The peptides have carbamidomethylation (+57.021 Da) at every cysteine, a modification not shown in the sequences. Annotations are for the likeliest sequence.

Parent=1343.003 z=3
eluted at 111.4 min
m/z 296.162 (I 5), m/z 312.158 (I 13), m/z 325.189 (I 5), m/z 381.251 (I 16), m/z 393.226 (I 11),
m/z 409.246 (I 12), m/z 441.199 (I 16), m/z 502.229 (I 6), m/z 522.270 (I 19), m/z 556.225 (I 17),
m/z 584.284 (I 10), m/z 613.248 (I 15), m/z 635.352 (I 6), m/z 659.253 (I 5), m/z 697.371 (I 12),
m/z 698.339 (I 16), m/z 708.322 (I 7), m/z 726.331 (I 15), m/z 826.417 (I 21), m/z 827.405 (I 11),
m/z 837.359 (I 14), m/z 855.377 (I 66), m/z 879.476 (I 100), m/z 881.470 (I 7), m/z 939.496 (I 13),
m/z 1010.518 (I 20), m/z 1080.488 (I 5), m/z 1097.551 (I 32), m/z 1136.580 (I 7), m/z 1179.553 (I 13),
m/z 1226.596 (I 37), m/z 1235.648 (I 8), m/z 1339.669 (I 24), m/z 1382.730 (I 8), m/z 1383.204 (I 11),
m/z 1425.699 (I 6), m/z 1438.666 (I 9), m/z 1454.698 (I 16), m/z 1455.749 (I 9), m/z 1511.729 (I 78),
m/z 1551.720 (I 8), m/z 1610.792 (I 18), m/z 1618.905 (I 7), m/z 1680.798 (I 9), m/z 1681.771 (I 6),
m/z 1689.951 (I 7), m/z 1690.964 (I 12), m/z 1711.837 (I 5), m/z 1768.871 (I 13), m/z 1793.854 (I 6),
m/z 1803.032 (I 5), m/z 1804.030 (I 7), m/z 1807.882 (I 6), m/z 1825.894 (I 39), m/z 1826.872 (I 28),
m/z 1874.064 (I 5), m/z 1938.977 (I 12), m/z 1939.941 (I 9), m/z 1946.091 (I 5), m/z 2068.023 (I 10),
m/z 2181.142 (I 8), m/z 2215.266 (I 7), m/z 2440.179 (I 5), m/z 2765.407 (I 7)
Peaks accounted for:
- 393.226: y3
- 522.270: y4
- 635.352: y5
- 879.476: y7
- 1010.518: y8
- 1097.551: y9
- 1226.596: y10
- 1339.669: y11
- 1454.698: y12
- 1511.729: y13
- 1610.792: y14
- 1711.837: y15
- 1768.871: y16
- 1825.894: y17
- 1938.977: y18
- 2068.023: y19
- 2440.179: y22
- 296.162: b3
- 409.246: b4
- 1807.882: y17-H2O
- 381.251: a4
- 312.158: int. PVD
- 325.189: int. PQV
- 441.199: int. PVDE
- 556.225: int. PVDED
- 584.284: int. PQVCV
- 613.248: int. PVDEDG
- 697.371: int. PQVCVI
Peptide: (-17.03)-QALIPVDEDGLEPQVCVIELGGTVGDIESMPFIEAFR (high, 99%)
Modified residues: cyclisation to pyroglutamate on the N-terminus
Formula: C179H280N42O59S2
Intensity explained: 59%
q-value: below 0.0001
Source protein: CTP synthase 1 (CTPS1, P17812)
Residues: 128-164
Measured neutral mass: 4025.987 Da

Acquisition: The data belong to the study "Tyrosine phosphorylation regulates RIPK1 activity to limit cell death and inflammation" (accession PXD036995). Biological source: Homo sapiens. The study asks how tyrosine phosphorylation of RIPK1 regulates TNF-induced cell death and inflammation. For the proteomics part, Flag-tagged human RIPK1 was overexpressed in HEK293T cells and immunoprecipitated to identify associated proteins, including candidate kinases, by LC-MS/MS of excised gel bands. Sample details: strain: HEK293T; material: cells; genotype: overexpression of Flag-tagged human RIPK1; treatment: anti-Flag pull-down of Flag-RIPK1; extract: anti-Flag immunoprecipitate, in-gel tryptic digest. The peptides come from proteins digested with trypsin. Peptides were fragmented with HCD and the spectra were recorded on Orbitrap Fusion.